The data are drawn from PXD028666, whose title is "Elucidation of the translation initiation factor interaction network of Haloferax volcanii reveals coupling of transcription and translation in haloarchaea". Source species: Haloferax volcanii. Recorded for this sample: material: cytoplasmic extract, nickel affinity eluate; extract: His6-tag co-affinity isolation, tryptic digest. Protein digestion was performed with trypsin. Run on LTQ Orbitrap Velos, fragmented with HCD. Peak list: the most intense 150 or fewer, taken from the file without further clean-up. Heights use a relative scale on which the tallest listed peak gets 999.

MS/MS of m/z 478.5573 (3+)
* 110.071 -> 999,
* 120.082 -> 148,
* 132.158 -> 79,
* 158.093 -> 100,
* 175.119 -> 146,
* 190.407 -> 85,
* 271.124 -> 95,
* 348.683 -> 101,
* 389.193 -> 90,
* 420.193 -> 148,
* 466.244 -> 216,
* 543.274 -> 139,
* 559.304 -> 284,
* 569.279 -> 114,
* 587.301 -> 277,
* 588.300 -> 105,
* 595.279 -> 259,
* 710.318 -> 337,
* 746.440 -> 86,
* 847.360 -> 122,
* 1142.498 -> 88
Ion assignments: y1 +R (175.119), y4 +FSG (466.244), y5 +E (595.279), y6 +D (710.318), y7 +H (847.360), b3 +MRT (389.193), b5 +PT (587.301), b7++ +HD (420.193), y1-NH3 (158.093), b2-NH3 (271.124), b5-H2O (569.279), a5 (559.304), imm H (110.071), imm F (120.082), b5 isotope (588.300)
Suggested sequence: MRTPTHDEFSGR
Reliability: near certain, 99%
Modifications: none
Formula: C59H92N20O20S
Monoisotopic mass: 1432.6517 Da
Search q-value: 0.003
Protein: Proteasome subunit beta (psmB, D4GYZ1)
Protein positions: 1-12
Species: Haloferax volcanii